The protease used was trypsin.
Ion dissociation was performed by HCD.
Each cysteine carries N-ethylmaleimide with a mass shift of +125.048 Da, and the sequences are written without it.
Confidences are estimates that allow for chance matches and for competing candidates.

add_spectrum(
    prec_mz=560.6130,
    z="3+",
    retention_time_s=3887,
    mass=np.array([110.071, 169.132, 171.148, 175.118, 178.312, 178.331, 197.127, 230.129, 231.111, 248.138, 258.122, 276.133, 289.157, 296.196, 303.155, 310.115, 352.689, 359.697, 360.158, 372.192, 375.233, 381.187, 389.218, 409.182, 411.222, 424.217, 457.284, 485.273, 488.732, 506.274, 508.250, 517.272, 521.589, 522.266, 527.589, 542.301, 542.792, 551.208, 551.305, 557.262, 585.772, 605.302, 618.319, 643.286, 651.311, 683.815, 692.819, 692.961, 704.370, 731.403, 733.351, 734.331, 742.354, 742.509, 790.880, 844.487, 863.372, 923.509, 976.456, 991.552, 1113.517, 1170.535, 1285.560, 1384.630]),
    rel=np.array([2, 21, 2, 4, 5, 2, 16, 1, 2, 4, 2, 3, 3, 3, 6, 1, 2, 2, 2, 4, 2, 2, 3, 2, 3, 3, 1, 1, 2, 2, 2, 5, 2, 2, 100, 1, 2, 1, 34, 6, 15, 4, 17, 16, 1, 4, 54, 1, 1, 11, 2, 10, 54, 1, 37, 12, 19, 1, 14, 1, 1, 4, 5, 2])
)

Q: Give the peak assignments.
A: 175.118 y1 +R, 375.233 y3 +SI, 506.274 y4 +M, 734.331 y5 +C, 863.372 y6 +E, 976.456 y7 +L, 488.732 y7²⁺, 1113.517 y8 +H, 557.262 y8²⁺, 1170.535 y9 +G, 585.772 y9²⁺, 1285.560 y10 +D, 643.286 y10²⁺, 1384.630 y11 +V, 692.819 y11²⁺, 742.354 y12²⁺ +V, 790.880 y13²⁺ +P, 527.589 y13³⁺, 197.127 b2 +VP, 296.196 b3 +V, 704.370 b7, 352.689 b7²⁺, 683.815 y11-H2O²⁺, 733.351 y12-H2O²⁺, 169.132 a2, 310.115 int DGH, 409.182 int VDGH, 411.222 int PVVD, 605.302 int PVVDGH, 110.071 Imm-H

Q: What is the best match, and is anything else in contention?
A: VPVVDGHLECMSIR
Assignment confidence: confident, 99%
Likely co-fragmented peptide: QFLLTNLDR, charge 2, m/z 560.31; its peaks: 276.133 b2, 389.218 b3, 517.272 y4, 618.319 y5, 731.403 y6, 844.487 y7, 991.552 y8